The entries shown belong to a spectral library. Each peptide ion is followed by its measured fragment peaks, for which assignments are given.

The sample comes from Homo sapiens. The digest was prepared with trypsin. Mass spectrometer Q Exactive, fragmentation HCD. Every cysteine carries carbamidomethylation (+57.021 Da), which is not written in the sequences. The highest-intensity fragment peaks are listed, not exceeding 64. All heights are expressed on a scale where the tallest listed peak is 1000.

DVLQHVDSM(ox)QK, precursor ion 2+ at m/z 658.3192
[
(101.071, 245) (imm Q)
(110.071, 411) (imm H)
(129.102, 705) (y1-H2O)
(130.086, 202) (y1-NH3)
(131.118, 100)
(136.075, 132)
(147.113, 343) (y1)
(171.112, 73)
(175.119, 76)
(187.107, 833) (a2)
(204.134, 84)
(215.102, 1000) (b2)
(240.134, 80)
(242.150, 294) (LQ internal)
(257.160, 79) (y2-H2O)
(258.144, 164) (y2-NH3)
(275.170, 130) (y2)
(319.161, 78)
(328.186, 337) (b3)
(345.213, 62)
(379.207, 66) (LQH internal)
(398.699, 135) (y7-CH4SO^2+)
(430.699, 397) (y7^2+)
(445.240, 182) (y4-CH4SO)
(453.724, 88)
(454.216, 66)
(463.196, 74)
(485.722, 176) (y8-H2O^2+)
(486.216, 299) (y8-NH3^2+)
(509.237, 323) (y4)
(519.270, 176) (y9-CH4SO^2+)
(533.752, 77)
(551.270, 301) (y9^2+)
(560.265, 184) (y5-CH4SO)
(565.309, 254) (a5)
(593.303, 350) (b5)
(600.804, 120) (y10^2+)
(617.805, 145)
(624.263, 454) (y5)
(626.319, 548) (p-CH4SO^2+)
(630.330, 65)
(649.300, 61)
(649.803, 139) (p-NH3^2+)
(664.376, 63) (a6)
(692.369, 154) (b6)
(714.287, 61)
(723.332, 569) (y6)
(784.411, 65)
(796.392, 602) (y7-CH4SO)
(807.398, 206) (b7)
(842.379, 91) (y7-H2O)
(860.390, 985) (y7)
(894.430, 129) (b8)
(897.495, 65)
(906.439, 76)
(907.424, 197)
(924.450, 162) (y8-CH4SO)
(970.438, 87) (y8-H2O)
(971.420, 216) (y8-NH3)
(988.446, 168) (y8)
(1037.538, 125) (y9-CH4SO)
(1101.535, 143) (y9)
(1111.593, 105)
(1169.516, 62) (b10)
]
Estimated probability: 0.99

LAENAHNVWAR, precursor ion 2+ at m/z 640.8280
[
(102.055, 73) (imm E)
(110.071, 186) (imm H)
(129.102, 40)
(157.133, 391) (a2)
(158.092, 61) (y1-NH3)
(175.119, 295) (y1)
(183.055, 44)
(185.128, 476) (b2)
(201.087, 84) (AE internal)
(209.103, 40) (AH internal)
(226.082, 57) (EN-H2O internal)
(229.129, 39) (y2-NH3)
(244.092, 88) (EN internal)
(246.156, 175) (y2)
(252.109, 44) (HN internal)
(297.119, 41) (AEN-H2O internal)
(314.171, 100) (b3)
(315.129, 136) (AEN internal)
(323.146, 38) (NAH internal)
(352.125, 46)
(383.192, 61) (y6-NH3^2+)
(386.166, 78) (AENA internal)
(391.706, 315) (y6^2+)
(415.209, 45) (y3-NH3)
(427.224, 134) (y7^2+)
(428.214, 64) (b4)
(432.236, 341) (y3)
(454.229, 71)
(467.220, 51)
(475.732, 75) (y8-NH3^2+)
(484.246, 237) (y8^2+)
(489.729, 41)
(499.250, 95) (b5)
(531.250, 56)
(531.303, 277) (y4)
(539.761, 306) (y9-H2O^2+)
(548.767, 296) (y9^2+)
(554.250, 55)
(575.772, 108) (y10-NH3^2+)
(584.285, 496) (y10^2+)
(589.770, 147)
(591.287, 44)
(608.315, 82) (a6)
(623.310, 44)
(628.319, 49) (y5-NH3)
(631.822, 54) (p-H2O^2+)
(632.314, 278) (p-NH3^2+)
(636.308, 91) (b6)
(645.345, 830) (y5)
(750.351, 105) (b7)
(765.378, 55) (y6-NH3)
(782.403, 1000) (y6)
(792.387, 43)
(849.420, 96) (b8)
(853.440, 498) (y7)
(911.401, 44)
(950.458, 57) (y8-NH3)
(967.484, 507) (y8)
(978.452, 39)
(1078.515, 47) (y9-H2O)
(1079.503, 101) (y9-NH3)
(1096.526, 393) (y9)
(1167.563, 115) (y10)
(1178.534, 61)
]
Estimated probability: 0.99